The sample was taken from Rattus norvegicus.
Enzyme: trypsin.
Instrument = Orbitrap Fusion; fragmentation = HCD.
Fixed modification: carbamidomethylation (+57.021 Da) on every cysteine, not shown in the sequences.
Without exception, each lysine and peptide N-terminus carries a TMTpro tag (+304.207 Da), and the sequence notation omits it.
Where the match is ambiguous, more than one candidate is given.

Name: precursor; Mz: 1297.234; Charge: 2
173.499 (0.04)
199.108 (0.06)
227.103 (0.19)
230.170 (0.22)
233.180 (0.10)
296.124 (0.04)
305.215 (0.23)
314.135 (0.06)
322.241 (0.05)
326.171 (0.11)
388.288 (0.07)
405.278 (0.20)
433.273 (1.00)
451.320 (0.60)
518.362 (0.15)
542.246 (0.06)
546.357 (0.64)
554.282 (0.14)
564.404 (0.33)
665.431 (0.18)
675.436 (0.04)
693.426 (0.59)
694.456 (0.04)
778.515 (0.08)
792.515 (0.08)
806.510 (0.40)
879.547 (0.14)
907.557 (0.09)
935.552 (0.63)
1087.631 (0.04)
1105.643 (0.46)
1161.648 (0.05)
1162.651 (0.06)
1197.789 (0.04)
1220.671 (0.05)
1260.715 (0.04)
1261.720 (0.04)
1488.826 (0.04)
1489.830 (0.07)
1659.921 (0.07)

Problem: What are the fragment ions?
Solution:
- y1 +K, 451.320
- y2 +L, 564.404
- y4 +VE, 792.515
- y5 +S, 879.547
- y7 +PE, 1105.643
- y8 +D, 1220.671
- b1 +Q, 433.273
- b2 +L, 546.357
- b3 +F, 693.426
- b4 +L, 806.510
- b5 +E, 935.552
- b7 +PE, 1161.648
- b8 +V, 1260.715
- b10 +LD, 1488.826
- y3-H2O, 675.436
- y7-H2O, 1087.631
- a1, 405.278
- a2, 518.362
- a3, 665.431
- a4, 778.515
- a5, 907.557
- EP-CO internal, 199.108
- EP internal, 227.103
- PES-H2O internal, 296.124
- PES internal, 314.135
- PEV internal, 326.171
- PESVE internal, 542.246
- PEVLD internal, 554.282
- whole tag, 305.215
- b7+i, 1162.651
- b8+i, 1261.720
- b10+i, 1489.830

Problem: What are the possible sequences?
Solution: QLFLEPEVLDPESVELK
Confidence in the match: 99%

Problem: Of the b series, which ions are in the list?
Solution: b1, b2, b3, b4, b5, b7, b8 and b10.

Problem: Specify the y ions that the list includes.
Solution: y1, y2, y4, y5, y7 and y8.